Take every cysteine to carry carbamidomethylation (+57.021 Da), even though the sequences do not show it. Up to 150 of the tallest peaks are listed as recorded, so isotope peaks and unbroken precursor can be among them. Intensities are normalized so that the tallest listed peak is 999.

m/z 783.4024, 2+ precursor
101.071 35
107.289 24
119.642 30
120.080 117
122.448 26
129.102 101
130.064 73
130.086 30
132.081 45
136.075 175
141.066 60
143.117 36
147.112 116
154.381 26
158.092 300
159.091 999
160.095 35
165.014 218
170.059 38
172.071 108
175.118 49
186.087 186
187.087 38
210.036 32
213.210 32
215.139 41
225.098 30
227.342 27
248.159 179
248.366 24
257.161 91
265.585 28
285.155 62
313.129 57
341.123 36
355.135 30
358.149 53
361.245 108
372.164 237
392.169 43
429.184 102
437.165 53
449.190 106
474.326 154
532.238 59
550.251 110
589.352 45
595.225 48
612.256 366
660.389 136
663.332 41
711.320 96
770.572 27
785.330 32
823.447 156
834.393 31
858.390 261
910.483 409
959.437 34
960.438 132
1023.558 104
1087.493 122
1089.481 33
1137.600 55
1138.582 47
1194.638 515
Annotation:
* 147.112 = y1+ +K
* 248.159 = y2+ +T
* 361.245 = y3+ +I
* 474.326 = y4+ +L
* 589.352 = y5+ +D
* 660.389 = y6+ +A
* 823.447 = y7+ +Y
* 910.483 = y8+ +S
* 1023.558 = y9+ +L
* 1137.600 = y10+ +N
* 1194.638 = y11+ +G
* 186.087 = b2+ +NA
* 372.164 = b3+ +W
* 429.184 = b4+ +G
* 129.102 = y1-H2O+
* 130.086 = y1-NH3+
* 355.135 = b3-NH3+
* 959.437 = b9-H2O+
* 158.092 = a2+
* 172.071 = internal GN
* 215.139 = internal IT
* 285.155 = internal GNL
* 358.149 = internal WGN
* 437.165 = internal SYAD
* 136.075 = imm(Y)
* 159.091 = imm(W)
* 160.095 = imm(W) M+1
What it could be:
  NAWGNLSYADLITK, probability 0.99
Modifications: none
Elemental formula: C71H108N18O22
Theoretical neutral mass: 1564.7886 Da
Intensity explained: 62%
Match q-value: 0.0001
Observed mass: 1564.790 Da

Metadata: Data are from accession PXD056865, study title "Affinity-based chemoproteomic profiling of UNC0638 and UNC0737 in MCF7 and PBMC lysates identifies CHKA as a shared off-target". Taxonomy: Homo sapiens. Experimental condition: strain: peripheral blood mononuclear cells; material: whole cell lysate; extract: affinity pull-down on immobilised UNC0965 (biotinylated UNC0638). Digestion: trypsin. The measurements were made on Q Exactive. Peaks come from MaxQuant's processed lists, in which most multiply charged fragments are given as 1+.